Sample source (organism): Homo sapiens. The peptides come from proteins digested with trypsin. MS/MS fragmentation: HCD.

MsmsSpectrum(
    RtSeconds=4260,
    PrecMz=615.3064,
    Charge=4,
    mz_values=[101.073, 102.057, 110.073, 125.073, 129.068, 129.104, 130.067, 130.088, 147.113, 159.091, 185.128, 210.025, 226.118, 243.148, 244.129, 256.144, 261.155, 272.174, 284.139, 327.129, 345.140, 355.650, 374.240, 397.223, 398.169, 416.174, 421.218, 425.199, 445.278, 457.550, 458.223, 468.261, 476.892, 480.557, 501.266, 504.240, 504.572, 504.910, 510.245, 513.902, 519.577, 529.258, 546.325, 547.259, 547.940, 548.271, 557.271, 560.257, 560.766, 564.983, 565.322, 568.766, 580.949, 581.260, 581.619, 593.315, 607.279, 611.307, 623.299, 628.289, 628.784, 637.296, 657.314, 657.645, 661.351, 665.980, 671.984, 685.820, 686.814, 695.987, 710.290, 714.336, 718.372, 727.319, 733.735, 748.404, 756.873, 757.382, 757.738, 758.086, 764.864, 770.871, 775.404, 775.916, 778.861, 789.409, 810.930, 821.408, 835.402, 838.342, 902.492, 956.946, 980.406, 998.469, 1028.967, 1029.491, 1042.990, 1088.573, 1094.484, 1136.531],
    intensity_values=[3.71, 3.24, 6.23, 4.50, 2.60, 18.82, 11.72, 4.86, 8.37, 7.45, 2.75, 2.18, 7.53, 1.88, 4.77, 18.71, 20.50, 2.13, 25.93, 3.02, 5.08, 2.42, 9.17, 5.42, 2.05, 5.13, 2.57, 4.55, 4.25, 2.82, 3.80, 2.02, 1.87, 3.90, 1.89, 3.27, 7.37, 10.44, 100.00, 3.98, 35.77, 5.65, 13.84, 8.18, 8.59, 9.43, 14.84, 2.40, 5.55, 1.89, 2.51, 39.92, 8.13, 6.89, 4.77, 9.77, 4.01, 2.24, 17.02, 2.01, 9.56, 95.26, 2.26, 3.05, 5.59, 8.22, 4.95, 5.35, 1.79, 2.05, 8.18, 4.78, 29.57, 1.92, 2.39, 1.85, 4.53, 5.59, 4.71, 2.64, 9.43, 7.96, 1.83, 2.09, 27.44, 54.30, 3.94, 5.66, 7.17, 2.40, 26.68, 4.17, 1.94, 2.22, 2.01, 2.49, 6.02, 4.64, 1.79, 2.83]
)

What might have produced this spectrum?
RYTC[Carbamidomethyl]EQAARHPWIAGDTALNK [high]

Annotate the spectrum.
immonium H (110.073); y1-NH3 (130.088); y1 (147.113); immonium W (159.091); internal-IA (185.128); y2-NH3 (244.129); internal-PW-CO (256.144); y2 (261.155); internal-PW (284.139); internal-AGDT (345.140); b5++ (355.650); y3 (374.240); internal-PWI (397.223); b3 (421.218); b10+++ (425.199); y4 (445.278); b11+++ (457.550); internal-PWIA (468.261); b12+++ (519.577); y5 (546.325); b13+++ (557.271); b9-NH3++ (560.257); b9++ (568.766); b14+++ (580.949); y11++ (593.315); b10-H2O++ (628.289); b10-NH3++ (628.784); b10++ (637.296); y6 (661.351); b17+++ (671.984); b11++ (685.820); b5 (710.290); y7 (718.372); b12++ (778.861); y8 (789.409); y15++ (810.930); b13++ (835.402); b6 (838.342); y9 (902.492); b16++ (956.946); b17-H2O++ (998.469); b18++ (1042.990); y10 (1088.573); b9 (1136.531)

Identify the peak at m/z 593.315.
The annotation at m/z 593.315 is y11++, which stands for the last 11 residues (PWIAGDTALNK), charge 2+.